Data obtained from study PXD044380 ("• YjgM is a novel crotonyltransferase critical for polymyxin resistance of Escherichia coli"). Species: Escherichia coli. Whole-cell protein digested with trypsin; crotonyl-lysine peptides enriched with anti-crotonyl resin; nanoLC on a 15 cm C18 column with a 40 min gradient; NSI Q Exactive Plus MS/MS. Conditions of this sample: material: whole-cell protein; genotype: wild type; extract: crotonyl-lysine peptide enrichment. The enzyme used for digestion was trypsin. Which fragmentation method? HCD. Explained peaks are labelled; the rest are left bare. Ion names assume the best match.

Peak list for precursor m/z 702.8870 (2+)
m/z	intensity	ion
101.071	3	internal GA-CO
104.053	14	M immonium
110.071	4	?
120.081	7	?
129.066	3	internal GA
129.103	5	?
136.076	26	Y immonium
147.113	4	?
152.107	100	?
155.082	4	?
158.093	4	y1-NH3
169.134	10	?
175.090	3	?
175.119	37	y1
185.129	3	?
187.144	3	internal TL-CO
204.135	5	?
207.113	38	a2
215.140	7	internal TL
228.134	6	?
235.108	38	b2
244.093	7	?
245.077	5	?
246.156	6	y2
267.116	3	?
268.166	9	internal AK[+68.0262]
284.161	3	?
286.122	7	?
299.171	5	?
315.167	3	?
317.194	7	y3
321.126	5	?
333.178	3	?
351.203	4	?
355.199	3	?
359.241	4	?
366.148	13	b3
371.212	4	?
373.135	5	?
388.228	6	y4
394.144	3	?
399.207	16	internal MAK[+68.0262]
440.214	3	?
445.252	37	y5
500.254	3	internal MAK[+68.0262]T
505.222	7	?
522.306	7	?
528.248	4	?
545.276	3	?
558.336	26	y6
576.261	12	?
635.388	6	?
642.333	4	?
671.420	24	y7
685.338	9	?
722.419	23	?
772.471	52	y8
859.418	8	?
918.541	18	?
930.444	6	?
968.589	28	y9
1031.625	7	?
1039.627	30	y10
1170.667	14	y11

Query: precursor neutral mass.
From (m/z − 1.00728) × 2 we get 1403.759 Da.

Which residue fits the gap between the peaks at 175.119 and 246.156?
Gap of 71.037 observed, consistent with residue mass 71.037 for alanine (A).

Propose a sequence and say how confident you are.
AYMAK[+68.0262]TLLGAAAR
Confidence: 0.99

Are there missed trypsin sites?
Zero missed sites.

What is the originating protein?
PTS system fructose-specific EIIB'BC component (fruA, P20966), residues 16 to 28.